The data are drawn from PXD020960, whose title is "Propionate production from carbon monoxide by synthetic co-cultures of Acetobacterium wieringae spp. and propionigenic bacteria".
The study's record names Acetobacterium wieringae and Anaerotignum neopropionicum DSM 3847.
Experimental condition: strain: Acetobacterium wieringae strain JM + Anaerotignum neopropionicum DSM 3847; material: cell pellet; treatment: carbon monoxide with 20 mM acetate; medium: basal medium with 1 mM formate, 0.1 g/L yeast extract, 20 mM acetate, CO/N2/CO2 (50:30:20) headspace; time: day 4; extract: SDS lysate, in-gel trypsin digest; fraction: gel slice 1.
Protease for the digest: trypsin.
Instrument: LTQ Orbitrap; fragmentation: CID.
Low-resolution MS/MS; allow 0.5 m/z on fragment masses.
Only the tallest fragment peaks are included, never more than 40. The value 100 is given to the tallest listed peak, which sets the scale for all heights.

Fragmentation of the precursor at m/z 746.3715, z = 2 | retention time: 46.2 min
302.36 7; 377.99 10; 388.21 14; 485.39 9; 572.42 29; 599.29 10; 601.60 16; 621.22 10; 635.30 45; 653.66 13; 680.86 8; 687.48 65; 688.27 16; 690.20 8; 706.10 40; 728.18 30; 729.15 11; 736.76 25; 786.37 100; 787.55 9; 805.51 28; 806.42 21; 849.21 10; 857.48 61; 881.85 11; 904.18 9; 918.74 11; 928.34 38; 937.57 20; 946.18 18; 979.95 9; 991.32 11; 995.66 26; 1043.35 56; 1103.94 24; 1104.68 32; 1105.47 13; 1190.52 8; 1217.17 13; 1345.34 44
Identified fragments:
- y(3)+ +LQK, 388.21
- y(5)+ +AL, 572.42
- y(6)+ +D, 687.48
- y(7)+ +V, 786.37
- y(8)+ +A, 857.48
- y(9)+ +A, 928.34
- y(10)+ +D, 1043.35
- y(11)+ +F, 1190.52
- y(12)++ +D, 653.66
- b(6)+, 635.30
- b(7)+ +A, 706.10
- b(8)+ +V, 805.51
- b(10)+ +DA, 991.32
- b(11)+ +L, 1104.68
- b(13)+ +LQ, 1345.34
- y(7)+ isotope, 787.55
Matches:
1. ADDFDAAVDALLQK - 99%
Mass error: +2.1 ppm; Share of listed intensity explained: 63%; Cleavages seen: 11 of 13; Order taken from the database: A1-D2, L12-Q13